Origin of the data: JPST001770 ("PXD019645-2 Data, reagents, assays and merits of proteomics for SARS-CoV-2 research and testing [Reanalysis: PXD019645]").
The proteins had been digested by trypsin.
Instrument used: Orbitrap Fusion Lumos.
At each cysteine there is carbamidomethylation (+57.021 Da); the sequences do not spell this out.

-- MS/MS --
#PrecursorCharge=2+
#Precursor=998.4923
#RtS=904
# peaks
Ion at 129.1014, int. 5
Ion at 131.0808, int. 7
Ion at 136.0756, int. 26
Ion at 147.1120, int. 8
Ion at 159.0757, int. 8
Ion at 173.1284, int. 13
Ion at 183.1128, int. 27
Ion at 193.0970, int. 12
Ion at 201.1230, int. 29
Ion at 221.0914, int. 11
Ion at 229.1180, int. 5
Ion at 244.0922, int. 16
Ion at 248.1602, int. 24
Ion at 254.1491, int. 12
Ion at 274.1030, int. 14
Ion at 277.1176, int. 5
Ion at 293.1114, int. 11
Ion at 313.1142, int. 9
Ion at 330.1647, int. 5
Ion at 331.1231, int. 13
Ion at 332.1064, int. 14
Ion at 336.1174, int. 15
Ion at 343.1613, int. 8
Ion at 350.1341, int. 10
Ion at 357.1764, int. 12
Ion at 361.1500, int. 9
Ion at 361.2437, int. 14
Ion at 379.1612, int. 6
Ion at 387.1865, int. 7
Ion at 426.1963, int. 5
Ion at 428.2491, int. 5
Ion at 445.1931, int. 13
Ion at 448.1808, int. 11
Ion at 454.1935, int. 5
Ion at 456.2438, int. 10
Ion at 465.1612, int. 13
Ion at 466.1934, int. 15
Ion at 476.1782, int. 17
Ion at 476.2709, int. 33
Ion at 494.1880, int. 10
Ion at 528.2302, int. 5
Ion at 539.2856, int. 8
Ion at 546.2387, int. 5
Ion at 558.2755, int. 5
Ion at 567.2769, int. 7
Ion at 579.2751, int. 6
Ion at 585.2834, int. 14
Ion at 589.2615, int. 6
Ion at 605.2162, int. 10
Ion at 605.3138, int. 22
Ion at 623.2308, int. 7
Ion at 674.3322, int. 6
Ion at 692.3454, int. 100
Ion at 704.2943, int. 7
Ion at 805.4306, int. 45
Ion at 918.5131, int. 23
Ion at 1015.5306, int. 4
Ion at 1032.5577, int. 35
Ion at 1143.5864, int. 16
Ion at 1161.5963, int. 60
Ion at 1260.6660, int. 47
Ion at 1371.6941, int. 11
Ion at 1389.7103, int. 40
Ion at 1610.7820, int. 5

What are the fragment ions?
y1-18 129.1014, int SA-28 131.0808, Imm-Y 136.0756, y1 147.1120, int SA 159.0757, a2 173.1284, b2-18 183.1128, int GY-28 193.0970, b2 201.1230, int GY 221.0914, int EV 229.1180, int EN 244.0922, y2 248.1602, b3-18 254.1491, int SAD 274.1030, int YE 293.1114, int ISE 330.1647, int SADG 331.1231, int SED 332.1064, int DGY 336.1174, int VEN 343.1613, int GYE 350.1341, int ENL 357.1764, y3 361.2437, b4 387.1865, b5-18 426.1963, int NLIS 428.2491, int ISED 445.1931, int VENL 456.2438, int DGYE 465.1612, y4 476.2709, b6-18 589.2615, y5 605.3138, y6-18 674.3322, y6 692.3454, y7 805.4306, y8 918.5131, y9-17 1015.5306, y9 1032.5577, y10-18 1143.5864, y10 1161.5963, y11 1260.6660, y12-18 1371.6941, y12 1389.7103

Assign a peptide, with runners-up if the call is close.
ISADGYEVENLISEDLTK (confidence 99%)

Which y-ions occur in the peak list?
y1, y2, y3, y4, y5, y6, y7, y8, y9, y10, y11 and y12.

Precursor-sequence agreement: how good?
The expected m/z is 998.4915, making the error +0.8 ppm.

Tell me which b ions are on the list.
b2 and b4.